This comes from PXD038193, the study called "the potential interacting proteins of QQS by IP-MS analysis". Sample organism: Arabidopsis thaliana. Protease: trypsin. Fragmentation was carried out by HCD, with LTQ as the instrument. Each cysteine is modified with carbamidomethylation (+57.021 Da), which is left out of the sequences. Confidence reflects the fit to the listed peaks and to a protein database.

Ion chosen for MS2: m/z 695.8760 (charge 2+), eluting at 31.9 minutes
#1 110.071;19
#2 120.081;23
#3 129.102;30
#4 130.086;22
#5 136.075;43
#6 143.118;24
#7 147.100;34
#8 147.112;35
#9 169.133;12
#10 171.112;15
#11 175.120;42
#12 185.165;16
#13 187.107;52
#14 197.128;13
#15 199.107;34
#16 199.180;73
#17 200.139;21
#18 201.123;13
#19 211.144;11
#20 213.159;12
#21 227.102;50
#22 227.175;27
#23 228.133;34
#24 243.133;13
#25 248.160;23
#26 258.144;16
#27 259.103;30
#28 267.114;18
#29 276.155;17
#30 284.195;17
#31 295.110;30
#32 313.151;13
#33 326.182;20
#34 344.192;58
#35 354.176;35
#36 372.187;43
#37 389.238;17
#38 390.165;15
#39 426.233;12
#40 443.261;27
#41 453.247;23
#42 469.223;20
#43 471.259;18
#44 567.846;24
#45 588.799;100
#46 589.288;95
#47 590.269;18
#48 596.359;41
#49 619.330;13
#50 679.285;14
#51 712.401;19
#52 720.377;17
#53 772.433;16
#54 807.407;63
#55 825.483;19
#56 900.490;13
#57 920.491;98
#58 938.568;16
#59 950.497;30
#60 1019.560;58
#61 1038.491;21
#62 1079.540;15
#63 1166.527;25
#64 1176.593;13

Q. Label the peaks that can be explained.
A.
147.112  y1 +K
276.155  y2 +E
389.238  y3 +I
619.330  y5 +TE
720.377  y6 +T
807.407  y7 +S
920.491  y8 +L
1019.560  y9 +V
259.103  b4
372.187  b5 +L
471.259  b6 +V
129.102  y1-H2O
130.086  y1-NH3
258.144  y2-H2O
354.176  b5-H2O
453.247  b6-H2O
344.192  a5
443.261  a6
228.133  int GGL

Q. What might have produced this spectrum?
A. GSGGLVLSTTEIEK
Reliability: 99%

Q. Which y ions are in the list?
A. y1, y2, y3, y5, y6, y7, y8 and y9.

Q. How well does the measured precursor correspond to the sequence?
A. Computed m/z 695.8748, giving +1.7 ppm error.